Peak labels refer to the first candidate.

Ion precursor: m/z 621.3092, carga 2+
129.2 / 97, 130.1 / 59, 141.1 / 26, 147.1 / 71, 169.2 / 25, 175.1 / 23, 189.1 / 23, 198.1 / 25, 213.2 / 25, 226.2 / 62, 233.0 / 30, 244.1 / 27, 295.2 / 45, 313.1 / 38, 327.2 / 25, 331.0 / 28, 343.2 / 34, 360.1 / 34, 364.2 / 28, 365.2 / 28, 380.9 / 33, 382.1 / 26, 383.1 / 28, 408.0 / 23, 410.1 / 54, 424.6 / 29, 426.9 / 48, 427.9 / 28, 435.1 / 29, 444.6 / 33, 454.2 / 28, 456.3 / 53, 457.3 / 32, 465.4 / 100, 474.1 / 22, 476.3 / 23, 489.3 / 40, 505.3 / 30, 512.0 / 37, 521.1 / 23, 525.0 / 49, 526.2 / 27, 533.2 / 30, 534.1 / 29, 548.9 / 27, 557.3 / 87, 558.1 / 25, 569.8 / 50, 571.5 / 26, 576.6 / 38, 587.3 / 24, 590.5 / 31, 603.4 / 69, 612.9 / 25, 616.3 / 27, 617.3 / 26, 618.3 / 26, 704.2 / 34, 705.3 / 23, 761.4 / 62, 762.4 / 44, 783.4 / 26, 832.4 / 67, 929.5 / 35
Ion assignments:
  129.2 y1-H2O
  147.1 y1
  198.1 a2
  226.2 b2
  313.1 b3
  360.1 y3
  410.1 b4
  465.4 y9²⁺
  489.3 y4
  521.1 b6-NH3
  617.3 y5
  704.2 y6
  761.4 y7
  832.4 y8
  929.5 y9
Top candidate: (pyro)-QNSPAGSKENVK 0.99
Modified residues: cyclisation to pyroglutamate on the N-terminus; Elemental formula: C51H84N16O20; Share of listed intensity explained: 32%; Cleavages seen: 9 of 11; Protein match: Ataxin-2 (Atxn2, O70305); Residues: 725-736; Species: Mus musculus

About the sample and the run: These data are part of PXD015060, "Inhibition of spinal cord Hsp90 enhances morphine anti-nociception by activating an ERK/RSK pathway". Biological source: Mus musculus. Experimental condition: material: spinal cord lysate; extract: SDS-PAGE gel slice, in-gel trypsin digest. Measured on Orbitrap Fusion Lumos. Fragment tolerance: 0.5 m/z.